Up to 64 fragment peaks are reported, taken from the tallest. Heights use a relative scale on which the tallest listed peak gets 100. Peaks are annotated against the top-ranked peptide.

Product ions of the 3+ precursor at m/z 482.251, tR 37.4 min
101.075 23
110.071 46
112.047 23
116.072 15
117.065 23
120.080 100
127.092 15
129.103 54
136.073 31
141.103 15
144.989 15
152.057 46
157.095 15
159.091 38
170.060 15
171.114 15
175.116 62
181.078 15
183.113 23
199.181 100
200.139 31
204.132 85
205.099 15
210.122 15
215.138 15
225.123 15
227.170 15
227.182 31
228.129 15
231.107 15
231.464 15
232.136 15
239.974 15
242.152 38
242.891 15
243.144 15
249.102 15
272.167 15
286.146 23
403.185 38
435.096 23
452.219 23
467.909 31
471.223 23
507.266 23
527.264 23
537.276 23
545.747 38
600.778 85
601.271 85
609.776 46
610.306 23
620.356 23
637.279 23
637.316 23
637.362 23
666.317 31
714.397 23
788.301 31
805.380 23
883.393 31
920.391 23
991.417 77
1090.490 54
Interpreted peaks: 204.132: y2, 403.185: y7^2, 920.391: y8, 991.417: y9, 1090.490: y10, 545.747: y10^2, 609.776: y11^2, 666.317: y12^2, 227.170: b2, 129.103: y1-18, 600.778: y11-18^2, 601.271: y11-17^2, 199.181: a2, 110.071: H immonium, 120.080: F immonium
Candidate sequences:
1) ILQVADMHFADGK [99%]
Modifications: none
Calculated mass: 1443.7180 Da
Matched intensity: 44%
Bond coverage: 7 of 12
Neutral mass: 1443.731 Da
Order taken from the database: M7-D11, G12-K13

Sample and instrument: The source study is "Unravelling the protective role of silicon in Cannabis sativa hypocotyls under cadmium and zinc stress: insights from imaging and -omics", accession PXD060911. Organism of origin: Cannabis sativa. About 50 mg hypocotyl lysed (PreOmics iST), homogenized, sequentially extracted into 3 cell wall protein fractions, Bradford quantified, 50 µg digested (iST); nanoLC (Eksigent NanoLC-425) coupled to TripleTOF 6600+. Recorded for this sample: material: hypocotyl; treatment: control. Cleavage enzyme: trypsin. Spectra were recorded on TripleTOF 6600 using CID fragmentation.